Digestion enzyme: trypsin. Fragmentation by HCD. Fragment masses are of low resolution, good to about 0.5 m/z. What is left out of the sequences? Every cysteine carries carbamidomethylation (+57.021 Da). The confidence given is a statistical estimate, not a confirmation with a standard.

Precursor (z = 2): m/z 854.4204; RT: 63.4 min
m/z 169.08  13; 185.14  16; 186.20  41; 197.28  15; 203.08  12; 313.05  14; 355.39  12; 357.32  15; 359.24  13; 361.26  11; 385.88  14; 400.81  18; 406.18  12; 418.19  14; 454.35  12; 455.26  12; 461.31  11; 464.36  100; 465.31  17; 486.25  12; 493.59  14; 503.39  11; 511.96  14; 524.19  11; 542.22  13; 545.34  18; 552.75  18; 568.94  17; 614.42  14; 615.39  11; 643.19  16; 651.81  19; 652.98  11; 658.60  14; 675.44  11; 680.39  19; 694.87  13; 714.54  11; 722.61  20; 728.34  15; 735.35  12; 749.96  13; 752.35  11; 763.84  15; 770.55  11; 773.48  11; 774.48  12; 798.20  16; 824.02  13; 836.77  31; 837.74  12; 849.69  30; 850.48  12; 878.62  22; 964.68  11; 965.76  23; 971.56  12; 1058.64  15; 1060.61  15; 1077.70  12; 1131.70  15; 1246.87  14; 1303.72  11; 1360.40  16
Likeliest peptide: GQYGPGALDGQTVPGYK
Confidence: 0.99
Formula: C76H114N20O25; Calculated mass: 1706.8264 Da; Mass error: -0.1 ppm; Explained intensity: 34%; Bond coverage: 8 of 16; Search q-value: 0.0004; Taxon: Deinococcus radiodurans; Precursor neutral mass: 1706.826 Da; Order not shown by the fragments: G1-Q2, G6-A7, G10-V13, P14-K17
Peak labels:
m/z 169.08  13 b2-NH3; 185.14  16 ?; 186.20  41 b2; 197.28  15 ?; 203.08  12 ?; 313.05  14 ?; 355.39  12 ?; 357.32  15 ?; 359.24  13 ?; 361.26  11 ?; 385.88  14 ?; 400.81  18 ?; 406.18  12 b4; 418.19  14 ?; 454.35  12 ?; 455.26  12 ?; 461.31  11 ?; 464.36  100 y4; 465.31  17 y4 isotope; 486.25  12 b5-NH3; 493.59  14 ?; 503.39  11 b5; 511.96  14 ?; 524.19  11 ?; 542.22  13 b6-H2O; 545.34  18 y5-H2O; 552.75  18 ?; 568.94  17 ?; 614.42  14 b7-NH3; 615.39  11 ?; 643.19  16 ?; 651.81  19 ?; 652.98  11 ?; 658.60  14 ?; 675.44  11 ?; 680.39  19 y14(2+); 694.87  13 ?; 714.54  11 ?; 722.61  20 ?; 728.34  15 ?; 735.35  12 ?; 749.96  13 ?; 752.35  11 ?; 763.84  15 ?; 770.55  11 ?; 773.48  11 ?; 774.48  12 y7-H2O; 798.20  16 ?; 824.02  13 ?; 836.77  31 ?; 837.74  12 ?; 849.69  30 y8; 850.48  12 ?; 878.62  22 ?; 964.68  11 y9; 965.76  23 ?; 971.56  12 ?; 1058.64  15 ?; 1060.61  15 y10-NH3; 1077.70  12 y10; 1131.70  15 ?; 1246.87  14 ?; 1303.72  11 ?; 1360.40  16 ?